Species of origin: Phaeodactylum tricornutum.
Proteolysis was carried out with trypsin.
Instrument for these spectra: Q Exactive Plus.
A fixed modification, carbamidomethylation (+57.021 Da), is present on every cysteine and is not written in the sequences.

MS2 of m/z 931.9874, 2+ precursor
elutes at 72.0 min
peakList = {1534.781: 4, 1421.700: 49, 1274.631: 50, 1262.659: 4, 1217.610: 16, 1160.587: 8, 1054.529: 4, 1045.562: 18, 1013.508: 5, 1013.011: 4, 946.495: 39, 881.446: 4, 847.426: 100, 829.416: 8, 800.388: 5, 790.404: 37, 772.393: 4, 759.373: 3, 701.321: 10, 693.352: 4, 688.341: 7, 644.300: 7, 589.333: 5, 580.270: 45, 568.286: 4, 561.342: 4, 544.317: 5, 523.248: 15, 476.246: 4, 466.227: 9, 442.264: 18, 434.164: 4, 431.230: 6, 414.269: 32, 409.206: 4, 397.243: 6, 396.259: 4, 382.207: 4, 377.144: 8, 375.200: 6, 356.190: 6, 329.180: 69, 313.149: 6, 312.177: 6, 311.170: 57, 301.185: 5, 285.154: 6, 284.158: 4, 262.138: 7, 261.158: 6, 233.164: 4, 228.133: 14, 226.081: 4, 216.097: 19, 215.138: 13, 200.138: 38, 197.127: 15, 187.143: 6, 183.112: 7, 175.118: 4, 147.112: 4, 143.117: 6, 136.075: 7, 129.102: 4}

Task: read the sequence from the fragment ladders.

For the precursor at m/z 931.9874 in charge state 2+, the neutral mass is 1861.960 Da.

With water plus a proton (19.018) as the starting point, the y ladder from the C-terminus reads:
y1 147.112: +128.094 = K
y2 262.138: +115.026 = D
y3 409.206: +147.068 = F
y4 466.227: +57.021 = G
y5 523.248: +57.021 = G
y6 580.270: +57.022 = G
y7 693.352: +113.082 = L/I
y8 790.404: +97.052 = P
y9 847.426: +57.022 = G
y10 946.495: +99.069 = V
y11 1045.562: +99.067 = V
y12 1160.587: +115.025 = D
y13 1217.610: +57.023 = G
y14 1274.631: +57.021 = G
y15 1421.700: +147.069 = F
y16 1534.781: +113.081 = L/I
Interval from the last y ion to the full peptide (MH+): 328.19 = an open gap

Series: b; read from: N-terminus; start: a proton (1.007):
b2 215.138: +214.131 = possibly L/I + T (order not shown)
b3 329.180: +114.042 = N
b4 442.264: +113.084 = L/I
b5 589.333: +147.069 = F

Putting the steps together: [gap 214.131]NLFGGDVVGPLGGGFDK. This is not a full sequence. Each L may be isoleucine.

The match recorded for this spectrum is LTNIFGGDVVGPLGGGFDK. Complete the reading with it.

214.131: LT, 214.132 by calculation
The peptide's calculated mass is 1861.957 Da.

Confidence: very high
Annotation: 129.102 is y(1)-18, 147.112 is y(1), 187.143 is a(2), 197.127 is b(2)-18, 200.138 is int(NI-28), 215.138 is b(2), 216.097 is int(TN), 228.133 is int(NI), 233.164 is int(IF-28), 261.158 is int(IF), 262.138 is y(2), 285.154 is int(LGGG), 301.185 is a(3), 311.170 is b(3)-18, 329.180 is b(3), 375.200 is int(NIF), 377.144 is int(FGGD), 382.207 is int(PLGGG), 409.206 is y(3), 414.269 is a(4), 442.264 is b(4), 466.227 is y(4), 476.246 is int(TNIF), 523.248 is y(5), 580.270 is y(6), 589.333 is b(5), 693.352 is y(7), 772.393 is y(8)-18, 790.404 is y(8), 800.388 is b(8)-18, 829.416 is y(9)-18, 847.426 is y(9), 946.495 is y(10), 1045.562 is y(11), 1160.587 is y(12), 1217.610 is y(13), 1274.631 is y(14), 1421.700 is y(15), 1534.781 is y(16)